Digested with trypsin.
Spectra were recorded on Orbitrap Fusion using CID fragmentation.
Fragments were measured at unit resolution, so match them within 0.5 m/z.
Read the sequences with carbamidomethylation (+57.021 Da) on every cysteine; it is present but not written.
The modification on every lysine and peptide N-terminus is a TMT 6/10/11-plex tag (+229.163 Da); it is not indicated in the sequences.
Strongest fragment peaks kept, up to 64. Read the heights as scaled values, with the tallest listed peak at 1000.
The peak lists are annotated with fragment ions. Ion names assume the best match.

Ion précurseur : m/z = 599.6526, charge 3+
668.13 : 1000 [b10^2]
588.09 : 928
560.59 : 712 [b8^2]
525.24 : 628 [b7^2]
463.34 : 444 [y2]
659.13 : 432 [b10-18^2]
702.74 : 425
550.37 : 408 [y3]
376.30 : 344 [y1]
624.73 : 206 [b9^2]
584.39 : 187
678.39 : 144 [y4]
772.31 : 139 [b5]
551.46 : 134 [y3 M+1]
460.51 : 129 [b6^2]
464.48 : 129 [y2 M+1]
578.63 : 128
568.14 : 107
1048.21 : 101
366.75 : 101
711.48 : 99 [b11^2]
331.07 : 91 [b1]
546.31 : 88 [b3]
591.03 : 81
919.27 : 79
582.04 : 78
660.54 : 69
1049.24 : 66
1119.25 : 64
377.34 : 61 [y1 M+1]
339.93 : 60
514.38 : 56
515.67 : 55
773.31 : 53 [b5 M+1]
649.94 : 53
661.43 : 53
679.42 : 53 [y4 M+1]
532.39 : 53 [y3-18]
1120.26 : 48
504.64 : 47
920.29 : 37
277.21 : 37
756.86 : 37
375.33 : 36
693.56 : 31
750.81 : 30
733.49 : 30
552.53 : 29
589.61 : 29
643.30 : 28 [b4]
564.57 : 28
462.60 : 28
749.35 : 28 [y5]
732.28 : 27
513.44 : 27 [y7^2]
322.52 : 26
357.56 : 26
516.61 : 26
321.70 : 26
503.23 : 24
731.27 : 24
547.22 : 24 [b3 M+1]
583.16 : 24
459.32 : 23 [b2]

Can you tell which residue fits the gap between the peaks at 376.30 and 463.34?
They sit 87.04 apart, and that matches serine (S) (residue mass 87.03).

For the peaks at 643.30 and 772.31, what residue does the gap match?
That is a gap of 129.01, so it matches glutamate (E) (residue mass 129.04).

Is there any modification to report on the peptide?
Nope.

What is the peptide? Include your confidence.
TQSPEFEAQSSK
Match confidence: 99%
Alternatives: none